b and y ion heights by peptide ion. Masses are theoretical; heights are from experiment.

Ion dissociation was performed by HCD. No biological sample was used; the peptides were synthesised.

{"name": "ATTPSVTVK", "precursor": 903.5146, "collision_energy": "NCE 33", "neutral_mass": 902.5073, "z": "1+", "mz_values": [147.113, 173.092, 246.181, 274.140, 347.229, 446.297, 458.225, 533.329, 557.293, 630.382, 658.341, 731.430, 757.409, 832.477], "intensity_values": [13, 2, 7, 3, 50, 16, 6, 6, 6, 100, 8, 18, 3, 3], "ann": ["y1", "b2", "y2", "b3", "y3", "y4", "b5", "y5", "b6", "y6", "b7", "y7", "b8", "y8"]}

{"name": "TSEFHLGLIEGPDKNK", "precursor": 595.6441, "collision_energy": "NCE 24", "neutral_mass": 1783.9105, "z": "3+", "mz_values": [147.113, 189.087, 318.130, 329.680, 394.201, 443.227, 450.743, 535.796, 564.290, 592.338, 658.352, 660.867, 734.401, 787.394, 798.923, 842.439, 885.446, 998.531, 1127.573], "intensity_values": [11, 100, 6, 39, 11, 7, 7, 7, 6, 7, 29, 25, 37, 37, 61, 28, 38, 10, 8], "ann": ["y1", "b2", "b3", "y6++", "y7++", "b8++", "y8++", "y10++", "b10++", "y11++", "y6", "y12++", "y13++", "y7", "y14++", "y15++", "b8", "b9", "b10"]}

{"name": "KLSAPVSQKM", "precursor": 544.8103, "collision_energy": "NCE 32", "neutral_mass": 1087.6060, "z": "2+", "mz_values": [150.058, 242.186, 278.153, 329.218, 400.255, 493.244, 596.377, 683.409, 689.365, 760.402, 811.467, 847.434, 960.518], "intensity_values": [17, 25, 42, 10, 27, 38, 25, 19, 89, 12, 46, 100, 42], "ann": ["y1", "b2", "y2", "b3", "b4", "y4", "b6", "b7", "y6", "y7", "b8", "y8", "y9"]}

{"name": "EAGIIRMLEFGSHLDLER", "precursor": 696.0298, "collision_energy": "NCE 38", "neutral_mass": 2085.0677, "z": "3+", "mz_values": [175.119, 201.087, 258.108, 391.711, 417.246, 435.227, 532.273, 537.272, 640.378, 645.357, 782.416, 835.422, 858.448, 926.469, 943.501, 979.020, 1013.545, 1073.537, 1304.667], "intensity_values": [100, 11, 18, 54, 62, 14, 69, 13, 13, 89, 38, 13, 20, 38, 36, 21, 47, 17, 21], "ann": ["y1", "b2", "b3", "y6++", "y3", "y7++", "y4", "y9++", "b6", "y5", "y6", "b15++", "y14++", "y8", "y16++", "y17++", "b9", "y9", "b12"]}

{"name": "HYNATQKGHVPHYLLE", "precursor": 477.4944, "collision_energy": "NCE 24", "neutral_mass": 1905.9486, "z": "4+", "mz_values": [148.060, 261.145, 301.130, 346.502, 379.525, 415.172, 450.720, 457.562, 486.210, 511.916, 519.249, 537.292, 549.611, 568.783, 587.306, 596.827, 617.310, 660.857, 674.351, 685.839, 711.380, 715.316, 767.371, 771.404, 823.913, 843.411, 1136.560], "intensity_values": [34, 6, 2, 1, 1, 1, 1, 17, 1, 65, 6, 1, 100, 4, 28, 1, 1, 1, 1, 11, 1, 1, 4, 2, 4, 1, 1], "ann": ["y1", "y2", "b2", "b9+++", "b10+++", "b3", "b8++", "b12+++", "b4", "b13+++", "b9++", "y4", "b14+++", "b10++", "b15+++", "y10++", "b11++", "y11++", "y5", "b12++", "y12++", "b6", "b13++", "y6", "b14++", "b7", "b10"]}

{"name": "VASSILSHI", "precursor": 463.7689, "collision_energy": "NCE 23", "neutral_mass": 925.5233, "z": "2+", "mz_values": [132.102, 171.113, 258.145, 269.161, 291.684, 335.200, 345.177, 356.193, 378.716, 398.222, 414.235, 458.261, 469.277, 571.345, 582.361, 669.393, 756.425, 795.436, 827.462], "intensity_values": [2, 48, 7, 7, 1, 1, 2, 10, 6, 2, 1, 2, 20, 1, 12, 16, 100, 1, 29], "ann": ["y1", "b2", "b3", "y2", "y5++", "y6++", "b4", "y3", "y7++", "b8++", "y8++", "b5", "y4", "b6", "y5", "y6", "y7", "b8", "y8"]}

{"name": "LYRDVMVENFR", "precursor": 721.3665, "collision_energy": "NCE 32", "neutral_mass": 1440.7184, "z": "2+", "mz_values": [175.119, 277.155, 322.187, 433.256, 436.230, 548.283, 565.273, 583.293, 664.341, 664.824, 778.392, 795.382, 877.460, 894.450, 1006.503, 1009.477, 1120.546, 1267.614], "intensity_values": [100, 15, 14, 30, 65, 40, 30, 29, 43, 21, 41, 75, 44, 56, 66, 94, 49, 21], "ann": ["y1", "b2", "y2", "b3", "y3", "b4", "y4", "y9++", "y5", "y10++", "b6", "y6", "b7", "y7", "b8", "y8", "b9", "b10"]}

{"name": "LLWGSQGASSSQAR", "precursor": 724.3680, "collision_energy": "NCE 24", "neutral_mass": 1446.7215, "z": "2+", "mz_values": [175.119, 227.175, 246.156, 374.215, 413.255, 446.218, 461.247, 470.276, 489.734, 518.244, 548.279, 557.308, 611.284, 635.311, 667.826, 685.367, 706.348, 742.388, 763.369, 813.425, 891.428, 900.457, 978.460, 987.489, 1035.481, 1074.521, 1202.580, 1221.561, 1273.617, 1334.645], "intensity_values": [3, 11, 3, 2, 6, 1, 4, 9, 2, 1, 7, 3, 100, 17, 8, 5, 10, 2, 32, 2, 12, 1, 11, 1, 29, 1, 1, 12, 1, 1], "ann": ["y1", "b2", "y2", "y3", "b3", "y9++", "y4", "b4", "y10++", "y11++", "y5", "b5", "y12++", "y6", "y13++", "b6", "y7", "b7", "y8", "b8", "y9", "b9", "y10", "b10", "y11", "b11", "b12", "y12", "b13", "y13"]}